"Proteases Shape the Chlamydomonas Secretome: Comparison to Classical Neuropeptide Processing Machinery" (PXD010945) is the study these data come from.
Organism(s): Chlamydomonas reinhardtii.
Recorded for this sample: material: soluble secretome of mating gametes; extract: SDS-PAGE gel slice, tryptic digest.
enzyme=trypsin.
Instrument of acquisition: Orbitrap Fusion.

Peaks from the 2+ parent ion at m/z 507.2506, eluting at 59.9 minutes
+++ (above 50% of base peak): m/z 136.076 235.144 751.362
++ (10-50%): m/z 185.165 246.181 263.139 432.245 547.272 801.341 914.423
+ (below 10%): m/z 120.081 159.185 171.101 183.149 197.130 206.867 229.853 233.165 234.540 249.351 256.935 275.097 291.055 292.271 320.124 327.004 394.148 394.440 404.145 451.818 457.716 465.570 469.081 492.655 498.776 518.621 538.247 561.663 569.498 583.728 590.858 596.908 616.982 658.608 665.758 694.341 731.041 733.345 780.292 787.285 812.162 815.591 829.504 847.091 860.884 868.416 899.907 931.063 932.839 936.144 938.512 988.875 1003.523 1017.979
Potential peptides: {"VYGFDGEVK": "99%"}
Calculated mass: 1012.4866 Da
Precursor error: +0.1 ppm
Share of listed intensity explained: 59%
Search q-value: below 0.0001
Protein match: Serine/threonine-protein phosphatase 5 (CHLRE_07g326800v5, A8IHM8)
Organism: Chlamydomonas reinhardtii
Neutral mass: 1012.487 Da
Order not fixed by the main ion series: G6-E7, V8-K9
Peak assignments: 246.181: y2, 432.245: y4, 547.272: y5, 694.341: y6, 751.362: y7, 914.423: y8, 457.716: y8^2+, 263.139: b2, 733.345: y7-18, 235.144: a2, 320.124: int. GFD, 120.081: imm(F), 136.076: imm(Y)